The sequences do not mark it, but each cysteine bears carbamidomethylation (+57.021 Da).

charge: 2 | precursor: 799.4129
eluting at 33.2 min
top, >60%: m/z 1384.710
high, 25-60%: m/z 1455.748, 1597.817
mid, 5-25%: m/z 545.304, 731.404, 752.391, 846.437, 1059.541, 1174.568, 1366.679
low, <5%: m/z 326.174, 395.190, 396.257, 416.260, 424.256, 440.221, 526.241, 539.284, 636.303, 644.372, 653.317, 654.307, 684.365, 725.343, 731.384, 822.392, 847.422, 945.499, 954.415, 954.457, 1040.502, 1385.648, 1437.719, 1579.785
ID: AAAPLDNVDSVELQR (0.99)
PTMs: none
Chemical formula: C67H112N20O25
Monoisotopic mass: 1596.8107 Da
Mass error: +0.3 ppm
Protein: non-specific protein-tyrosine kinase (CCNA_00163, A0A0H3C4L4)
Taxon: Caulobacter vibrioides
Ion assignments:
* 1384.710 = y12
* 1455.748 = y13
* 1597.817 = precursor
* 752.391 = b8
* 545.304 = y4
* 846.437 = y7
* 1059.541 = y9
* 731.404 = y6
* 1366.679 = y12-H2O
* 1174.568 = y10
* 539.284 = b6
* 326.174 = internal PLD
* 644.372 = y5
* 945.499 = y8
* 396.257 = a5
* 654.307 = internal PLDNVD
* 424.256 = b5
* 636.303 = b7-NH3
* 416.260 = y3
* 1437.719 = y13-H2O
* 653.317 = b7
* 954.457 = b10

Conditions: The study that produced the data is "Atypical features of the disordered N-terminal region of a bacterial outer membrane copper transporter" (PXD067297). Species of origin: Caulobacter vibrioides NA1000. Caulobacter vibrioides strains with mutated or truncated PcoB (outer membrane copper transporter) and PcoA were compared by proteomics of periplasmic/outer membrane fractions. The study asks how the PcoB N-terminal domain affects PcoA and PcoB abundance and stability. Sample conditions: strain: NA1000; medium: PYE. The proteins underwent trypsin digestion. Acquisition instrument: timsTOF Pro.